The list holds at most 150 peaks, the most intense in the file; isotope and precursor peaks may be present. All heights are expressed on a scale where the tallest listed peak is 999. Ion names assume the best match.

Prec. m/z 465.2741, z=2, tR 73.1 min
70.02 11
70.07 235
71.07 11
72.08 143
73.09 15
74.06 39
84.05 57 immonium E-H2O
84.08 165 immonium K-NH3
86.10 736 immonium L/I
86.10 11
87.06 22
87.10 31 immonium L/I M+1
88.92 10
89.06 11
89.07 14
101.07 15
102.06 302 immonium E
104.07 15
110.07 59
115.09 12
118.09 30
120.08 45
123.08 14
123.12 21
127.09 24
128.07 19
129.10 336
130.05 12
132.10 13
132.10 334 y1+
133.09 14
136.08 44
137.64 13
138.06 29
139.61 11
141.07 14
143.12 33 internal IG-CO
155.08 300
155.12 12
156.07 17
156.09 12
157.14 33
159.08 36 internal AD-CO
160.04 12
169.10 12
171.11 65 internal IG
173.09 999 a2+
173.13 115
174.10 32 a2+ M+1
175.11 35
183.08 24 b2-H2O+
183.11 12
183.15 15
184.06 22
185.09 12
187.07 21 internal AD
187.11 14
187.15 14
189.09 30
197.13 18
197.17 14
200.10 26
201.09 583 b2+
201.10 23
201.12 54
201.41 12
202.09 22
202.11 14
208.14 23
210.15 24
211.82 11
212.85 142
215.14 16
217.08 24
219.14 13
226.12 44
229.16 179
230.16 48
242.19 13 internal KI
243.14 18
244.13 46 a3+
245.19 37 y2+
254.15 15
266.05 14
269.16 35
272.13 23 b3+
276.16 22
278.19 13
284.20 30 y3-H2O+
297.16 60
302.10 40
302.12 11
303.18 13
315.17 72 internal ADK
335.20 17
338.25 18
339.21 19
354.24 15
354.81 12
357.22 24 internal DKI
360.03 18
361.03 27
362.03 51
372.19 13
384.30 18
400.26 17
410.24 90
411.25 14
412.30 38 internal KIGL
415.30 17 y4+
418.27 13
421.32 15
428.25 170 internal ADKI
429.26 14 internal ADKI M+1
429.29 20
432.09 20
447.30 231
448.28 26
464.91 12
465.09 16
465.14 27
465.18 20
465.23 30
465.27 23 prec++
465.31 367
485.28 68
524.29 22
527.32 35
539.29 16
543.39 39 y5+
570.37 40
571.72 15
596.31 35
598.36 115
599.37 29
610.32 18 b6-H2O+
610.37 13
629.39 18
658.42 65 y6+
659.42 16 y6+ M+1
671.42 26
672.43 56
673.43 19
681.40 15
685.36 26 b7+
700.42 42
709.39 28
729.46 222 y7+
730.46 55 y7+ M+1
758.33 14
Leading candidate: AEADKIGLL (high, 99%)
Error: +11.5 ppm
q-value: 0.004
Protein match: Metalloendopeptidase OMA1, mitochondrial (OMA1, Q96E52)
Protein positions: 393-401
Protein's organism: Homo sapiens
Stretches of unproven order: A1-E2, I6-G7

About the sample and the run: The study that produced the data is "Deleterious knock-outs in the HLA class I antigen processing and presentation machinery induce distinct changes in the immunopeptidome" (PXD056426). Sample from Homo sapiens. Data were acquired on peptides that had not been treated with a protease. Spectra from Q Exactive HF, fragmentation method HCD.